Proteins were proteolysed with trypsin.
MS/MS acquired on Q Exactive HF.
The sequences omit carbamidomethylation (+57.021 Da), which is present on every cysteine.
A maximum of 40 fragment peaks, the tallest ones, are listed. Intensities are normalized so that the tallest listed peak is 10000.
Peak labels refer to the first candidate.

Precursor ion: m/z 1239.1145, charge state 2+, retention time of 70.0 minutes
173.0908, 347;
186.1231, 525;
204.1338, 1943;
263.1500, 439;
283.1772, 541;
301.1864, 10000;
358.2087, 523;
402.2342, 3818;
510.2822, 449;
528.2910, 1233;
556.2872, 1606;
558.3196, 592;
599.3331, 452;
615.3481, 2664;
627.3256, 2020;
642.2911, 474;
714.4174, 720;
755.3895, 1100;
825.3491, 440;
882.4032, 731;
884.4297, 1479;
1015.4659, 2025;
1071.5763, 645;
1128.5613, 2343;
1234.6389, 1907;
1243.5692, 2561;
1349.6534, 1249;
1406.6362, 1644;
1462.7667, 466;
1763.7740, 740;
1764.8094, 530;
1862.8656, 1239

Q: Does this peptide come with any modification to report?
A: No, none.

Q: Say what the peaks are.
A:
186.1231 → y2-H2O
204.1338 → y2
283.1772 → y3-H2O
301.1864 → y3
402.2342 → y4
528.2910 → a5
556.2872 → b5
558.3196 → y6
599.3331 → a6
615.3481 → y7
627.3256 → b6
714.4174 → y8
755.3895 → b7
882.4032 → b16²⁺
884.4297 → b8
1015.4659 → b9
1071.5763 → y12
1128.5613 → b10
1234.6389 → y13
1243.5692 → b11
1349.6534 → y14
1406.6362 → b12
1462.7667 → y15
1763.7740 → b16
1862.8656 → b17

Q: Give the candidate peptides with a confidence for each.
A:
* IGTFHAQEMIDYGSNVVGGVTPGK	high